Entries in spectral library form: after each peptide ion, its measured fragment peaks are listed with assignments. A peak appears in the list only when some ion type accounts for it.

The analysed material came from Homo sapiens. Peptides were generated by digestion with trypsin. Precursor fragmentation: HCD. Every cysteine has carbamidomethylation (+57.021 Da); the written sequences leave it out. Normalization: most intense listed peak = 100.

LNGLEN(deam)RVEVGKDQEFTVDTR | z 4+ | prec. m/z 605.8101
1) 175.119 23.5 (y1)
2) 211.108 10.2 (b2-NH3)
3) 228.135 12.0 (b2)
4) 259.140 3.2 (y2-NH3)
5) 276.167 100.0 (y2)
6) 285.155 7.2 (b3)
7) 381.212 5.3 (b4-NH3)
8) 391.194 6.1 (y3)
9) 591.310 18.1 (y5)
10) 738.378 27.7 (y6)
11) 798.409 13.6 (b7)
12) 867.425 15.5 (y7)
13) 897.474 8.7 (b8)
14) 978.456 7.5 (y8-NH3)
15) 995.487 12.3 (y8)
16) 1068.541 3.3 (y18++)
17) 1110.512 13.0 (y9)
ID confidence: 90%

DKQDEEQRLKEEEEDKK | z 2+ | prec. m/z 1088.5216
1) 226.118 5.4 (b2-H2O)
2) 244.130 6.7 (b2)
3) 257.198 6.9 (y2-H2O)
4) 275.208 55.2 (y2)
5) 372.187 3.6 (b3)
6) 390.234 14.3 (y3)
7) 487.215 16.8 (b4)
8) 519.278 9.2 (y4)
9) 616.258 3.7 (b5)
10) 648.318 10.5 (y5)
11) 745.306 6.4 (b6)
12) 777.360 11.9 (y6)
13) 829.386 3.7 (b13++)
14) 845.417 10.1 (y13++)
15) 893.908 13.0 (b14++)
16) 902.928 3.8 (y14++)
17) 906.406 9.9 (y7)
18) 942.415 5.0 (b15-H2O++)
19) 942.908 7.8 (b15-NH3++)
20) 951.423 51.5 (b15++)
21) 957.958 6.9 (y15-H2O++)
22) 966.956 7.6 (y15++)
23) 1006.465 6.3 (b16-H2O++)
24) 1006.959 9.1 (b16-NH3++)
25) 1015.469 64.2 (b16++)
26) 1022.003 5.1 (y16-H2O++)
27) 1029.459 5.9 (b8)
28) 1031.006 40.5 (y16++)
29) 1034.495 3.9 (y8)
30) 1079.518 60.8 (precursor-H2O++)
31) 1080.015 100.0 (precursor-NH3++)
32) 1142.540 4.2 (b9)
33) 1147.584 3.6 (y9)
34) 1270.640 15.4 (b10)
35) 1399.683 9.7 (b11)
36) 1431.740 5.4 (y11)
37) 1528.716 10.1 (b12)
38) 1657.763 8.4 (b13)
39) 1689.822 8.2 (y13)
40) 1786.827 12.3 (b14)
41) 1901.848 36.3 (b15)
ID confidence: 99%

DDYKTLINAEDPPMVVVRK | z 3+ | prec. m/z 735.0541
1) 158.092 8.0 (internal NA-CO)
2) 185.092 10.2 (internal DP-CO)
3) 186.088 9.2 (internal NA)
4) 201.106 8.8 (internal PM-CO)
5) 203.066 6.9 (a2)
6) 213.087 9.0 (internal DP)
7) 215.139 7.6 (internal TL)
8) 228.135 7.0 (internal IN)
9) 229.100 8.3 (internal PM)
10) 231.061 8.5 (b2)
11) 292.165 6.9 (internal YK)
12) 316.113 7.4 (internal AED)
13) 328.168 7.0 (internal PMV)
14) 402.284 6.3 (y3)
15) 414.760 15.8 (y7++)
16) 425.220 7.9 (b7++)
17) 430.157 7.7 (internal NAED)
18) 463.287 45.8 (y8++)
19) 501.350 15.3 (y4)
20) 600.422 25.6 (y5)
21) 605.259 7.2 (b5-H2O)
22) 623.268 14.3 (b5)
23) 718.339 12.5 (b6-H2O)
24) 731.461 21.8 (y6)
25) 828.516 96.1 (y7)
26) 849.435 16.3 (b7)
27) 908.549 6.9 (y8-NH3)
28) 925.568 100.0 (y8)
29) 1040.597 19.8 (y9)
30) 1278.578 18.0 (b11)
ID confidence: 99%